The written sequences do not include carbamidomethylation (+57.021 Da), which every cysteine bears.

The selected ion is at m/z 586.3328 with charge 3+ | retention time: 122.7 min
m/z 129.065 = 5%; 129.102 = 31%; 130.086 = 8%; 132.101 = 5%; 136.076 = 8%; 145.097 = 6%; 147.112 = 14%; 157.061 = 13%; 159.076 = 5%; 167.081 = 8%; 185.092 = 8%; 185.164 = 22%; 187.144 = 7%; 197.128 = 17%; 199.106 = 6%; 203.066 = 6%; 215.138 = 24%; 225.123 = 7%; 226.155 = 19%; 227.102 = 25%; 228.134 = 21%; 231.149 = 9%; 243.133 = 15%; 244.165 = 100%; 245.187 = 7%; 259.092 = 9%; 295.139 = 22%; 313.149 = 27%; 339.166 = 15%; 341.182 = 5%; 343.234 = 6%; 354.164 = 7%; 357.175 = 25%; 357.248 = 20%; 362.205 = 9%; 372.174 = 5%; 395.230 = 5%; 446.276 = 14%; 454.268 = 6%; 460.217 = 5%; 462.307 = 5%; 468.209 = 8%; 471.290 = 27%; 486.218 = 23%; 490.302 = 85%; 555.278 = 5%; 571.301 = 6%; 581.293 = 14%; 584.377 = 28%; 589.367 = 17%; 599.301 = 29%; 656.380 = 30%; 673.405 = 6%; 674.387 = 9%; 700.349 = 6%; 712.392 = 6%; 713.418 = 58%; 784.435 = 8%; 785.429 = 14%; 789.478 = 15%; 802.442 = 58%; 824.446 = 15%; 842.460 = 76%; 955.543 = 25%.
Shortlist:
  KTLFPSQIEELNLPK: very strong
Mods: none
Monoisotopic mass: 1755.9771 Da
Mass error: -0.3 ppm
Share of listed intensity explained: 77%
Bonds covered: 11 of 14
Measured neutral mass: 1755.977 Da
Order not shown by the fragments: K1-L3, P5-S6
Peaks accounted for: [(129.10, "y1-H2O"), (130.09, "y1-NH3"), (147.11, "y1"), (167.08, "internal PS-H2O"), (185.09, "internal PS"), (187.14, "internal TL-CO"), (197.13, "internal TL-H2O"), (215.14, "internal TL"), (225.12, "internal IE-H2O"), (226.16, "y2-H2O"), (228.13, "internal LN"), (243.13, "internal IE"), (244.17, "y2"), (259.09, "internal EE"), (295.14, "internal PSQ-H2O"), (313.15, "internal PSQ"), (339.17, "internal ELN-H2O"), (343.23, "b3"), (354.16, "internal IEE-H2O"), (357.18, "internal ELN"), (357.25, "y3"), (362.21, "internal TLF"), (372.17, "internal IEE"), (454.27, "y4-NH3"), (460.22, "internal FPSQ"), (462.31, "a4"), (471.29, "y4"), (486.22, "internal EELN"), (490.30, "b4"), (555.28, "internal PSQIE"), (584.38, "y5"), (656.38, "b6-H2O"), (674.39, "b6"), (713.42, "y6"), (784.44, "b7-H2O"), (802.44, "b7"), (824.45, "y7-H2O"), (842.46, "y7"), (955.54, "y8")]

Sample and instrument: The enzyme used for digestion was trypsin. The measurements were made on Q Exactive Plus.